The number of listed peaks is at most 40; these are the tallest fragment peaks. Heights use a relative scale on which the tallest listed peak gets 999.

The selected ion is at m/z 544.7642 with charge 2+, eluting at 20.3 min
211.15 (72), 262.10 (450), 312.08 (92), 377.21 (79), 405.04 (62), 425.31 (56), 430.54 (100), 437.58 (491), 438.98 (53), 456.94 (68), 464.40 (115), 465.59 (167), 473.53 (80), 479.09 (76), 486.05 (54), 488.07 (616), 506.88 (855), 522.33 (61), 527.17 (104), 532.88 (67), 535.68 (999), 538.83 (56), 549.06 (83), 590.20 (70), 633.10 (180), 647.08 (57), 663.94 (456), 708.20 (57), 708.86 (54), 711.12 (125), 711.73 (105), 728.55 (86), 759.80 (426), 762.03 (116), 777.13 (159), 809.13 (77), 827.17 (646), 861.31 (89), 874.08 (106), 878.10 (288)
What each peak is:
y2 +SR: 262.10
y3 +D: 377.21
y5 +GD: 549.06
y6 +D: 663.94
y7 +I: 777.13
y8 +T: 878.10
y9²⁺ +P: 488.07
b2 +LP: 211.15
b3 +T: 312.08
b4 +I: 425.31
b8: 827.17
y6-NH3: 647.08
y8-NH3: 861.31
y8-H2O²⁺: 430.54
y9-H2O²⁺: 479.09
b8-H2O: 809.13
precursor-H2O²⁺: 535.68
Hits:
- LPTIDGDDSR	99%
Chemical formula: C44H73N13O19
Theoretical neutral mass: 1087.5146 Da
Mass error: -0.7 ppm
Matched intensity: 55%
Cleavages seen: 7 of 9
Stretches of unproven order: G6-D7, S9-R10

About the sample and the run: The digest was prepared with trypsin. Acquired on Orbitrap Fusion Lumos with CID. The fragment scans are low resolution (about ±0.5 m/z).